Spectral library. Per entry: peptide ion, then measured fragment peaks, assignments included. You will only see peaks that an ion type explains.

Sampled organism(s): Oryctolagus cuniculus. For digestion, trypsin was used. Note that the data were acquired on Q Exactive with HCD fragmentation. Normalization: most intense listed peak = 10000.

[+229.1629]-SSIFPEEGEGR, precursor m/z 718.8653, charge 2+
• 102.055 -- 1821 "imm E"
• 112.087 -- 2754 "imm R-NH3"
• 120.081 -- 1912 "imm F"
• 158.092 -- 3502 "y(1)-NH3"
• 175.119 -- 4395 "y(1)"
• 187.071 -- 1632 "internal EG"
• 199.107 -- 899 "internal PE-CO"
• 215.113 -- 2425 "y(2)-NH3"
• 227.102 -- 2837 "internal PE"
• 230.170 -- 9542 "cleaved tag"
• 232.140 -- 10000 "y(2)"
• 289.206 -- 2158 "a(1)"
• 317.202 -- 3588 "b(1)"
• 356.144 -- 2756 "internal PEE"
• 361.183 -- 792 "y(3)"
• 376.239 -- 1439 "a(2)"
• 386.223 -- 1056 "b(2)-H2O"
• 401.178 -- 744 "y(4)-NH3"
• 404.234 -- 7070 "b(2)"
• 418.204 -- 4884 "y(4)"
• 489.323 -- 5023 "a(3)"
• 517.317 -- 8093 "b(3)"
• 529.236 -- 629 "y(5)-H2O"
• 542.206 -- 578 "internal PEEGE"
• 547.248 -- 3151 "y(5)"
• 636.390 -- 1682 "a(4)"
• 664.386 -- 9156 "b(4)"
• 709.855 -- 1512 "precursor-H2O++"
• 756.314 -- 1571 "y(7)-NH3"
• 773.342 -- 5083 "y(7)"
• 862.486 -- 1002 "a(6)"
• 890.481 -- 1721 "b(6)"
• 920.408 -- 2527 "y(8)"
• 1019.519 -- 1243 "b(7)"
• 1076.536 -- 1036 "b(8)"
• 1120.517 -- 1875 "y(10)"
ID confidence: 0.99

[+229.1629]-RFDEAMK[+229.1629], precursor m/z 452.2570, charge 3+
• 102.055 -- 2261 "imm E"
• 104.053 -- 3248 "imm M"
• 120.081 -- 2264 "imm F"
• 193.639 -- 1700 "b(1)++"
• 230.170 -- 4010 "cleaved tag"
• 324.687 -- 10000 "b(3)++"
• 376.275 -- 5246 "y(1)"
• 389.207 -- 1161 "b(4)++"
• 424.725 -- 459 "b(5)++"
• 507.316 -- 3607 "y(2)"
• 516.314 -- 984 "b(2)-NH3"
• 578.354 -- 1668 "y(3)"
• 631.341 -- 2693 "b(3)-NH3"
• 648.366 -- 653 "b(3)"
• 689.382 -- 438 "y(4)-H2O"
• 707.394 -- 1078 "y(4)"
• 749.414 -- 585 "a(4)"
• 760.381 -- 1198 "b(4)-NH3"
• 777.410 -- 584 "b(4)"
• 831.416 -- 522 "b(5)-NH3"
• 951.488 -- 917 "y(6)-H2O"
ID confidence: 0.98

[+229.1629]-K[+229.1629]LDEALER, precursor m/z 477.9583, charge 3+
• 102.055 -- 2058 "imm E"
• 112.087 -- 1965 "imm R-NH3"
• 157.108 -- 529 "y(1)-H2O"
• 158.092 -- 2005 "y(1)-NH3"
• 175.119 -- 10000 "y(1)"
• 185.128 -- 302 "internal AL"
• 201.087 -- 534 "internal EA"
• 215.139 -- 335 "internal LE-CO"
• 230.170 -- 5351 "cleaved tag"
• 243.133 -- 586 "internal LE"
• 245.077 -- 389 "internal DE"
• 287.135 -- 995 "y(2)-NH3"
• 294.217 -- 934 "b(1)++"
• 304.161 -- 541 "y(2)"
• 314.171 -- 252 "internal EAL"
• 316.114 -- 525 "internal DEA"
• 400.218 -- 382 "y(3)-NH3"
• 408.273 -- 3473 "b(3)++"
• 417.245 -- 763 "y(3)"
• 472.794 -- 5054 "b(4)++"
• 488.282 -- 1884 "y(4)"
• 508.313 -- 5240 "b(5)++"
• 564.854 -- 975 "b(6)++"
• 617.324 -- 2982 "y(5)"
• 629.375 -- 506 "b(7)++"
• 732.350 -- 654 "y(6)"
• 845.434 -- 1162 "y(7)"
ID confidence: 0.99

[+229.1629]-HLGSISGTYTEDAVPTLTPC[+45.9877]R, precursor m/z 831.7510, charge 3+
• 136.076 -- 7271 "imm Y"
• 175.119 -- 2295 "y(1)"
• 181.097 -- 1908 "internal PT-H2O"
• 199.107 -- 1158 "internal PT"
• 230.170 -- 2081 "cleaved tag"
• 312.687 -- 2842 "b(4)++"
• 346.123 -- 1234 "internal TED"
• 403.739 -- 1996 "b(6)-H2O++"
• 404.141 -- 1970 "y(3)-NH3"
• 412.744 -- 1973 "b(6)++"
• 421.168 -- 1716 "y(3)"
• 441.254 -- 1615 "b(7)++"
• 482.774 -- 4722 "b(8)-H2O++"
• 537.333 -- 1575 "b(3)"
• 624.366 -- 3193 "b(4)"
• 736.348 -- 2483 "y(6)"
• 737.449 -- 2566 "b(5)"
• 833.400 -- 10000 "y(7)"
• 982.553 -- 2032 "b(8)"
ID confidence: 0.99

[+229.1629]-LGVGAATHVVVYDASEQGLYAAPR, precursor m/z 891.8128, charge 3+
• 110.072 -- 10000 "imm H"
• 136.075 -- 391 "imm Y"
• 175.118 -- 467 "y(1)"
• 199.143 -- 216 "internal VV"
• 217.083 -- 166 "internal SE"
• 230.169 -- 219 "cleaved tag"
• 255.145 -- 535 "y(2)-NH3"
• 272.171 -- 435 "y(2)"
• 299.172 -- 183 "internal QGL"
• 326.181 -- 212 "y(3)-NH3"
• 343.208 -- 304 "y(3)"
• 414.244 -- 210 "y(4)"
• 459.771 -- 1146 "b(8)-H2O++"
• 468.776 -- 3215 "b(8)++"
• 499.343 -- 335 "b(3)"
• 518.310 -- 1506 "b(9)++"
• 556.364 -- 333 "b(4)"
• 627.401 -- 632 "b(5)"
• 670.439 -- 220 "a(6)"
• 698.440 -- 1707 "b(6)"
• 747.413 -- 347 "y(7)"
• 771.489 -- 506 "a(7)"
• 781.476 -- 1201 "b(7)-H2O"
• 799.487 -- 3555 "b(7)"
• 875.468 -- 283 "y(8)"
• 1091.543 -- 328 "y(10)"
• 1162.580 -- 839 "y(11)"
• 1277.609 -- 383 "y(12)"
• 1278.604 -- 490 "y(12) isotope"
• 1440.674 -- 964 "y(13)"
• 1539.744 -- 1057 "y(14)"
• 1638.800 -- 483 "y(15)"
• 1639.816 -- 850 "y(15) isotope"
ID confidence: 0.99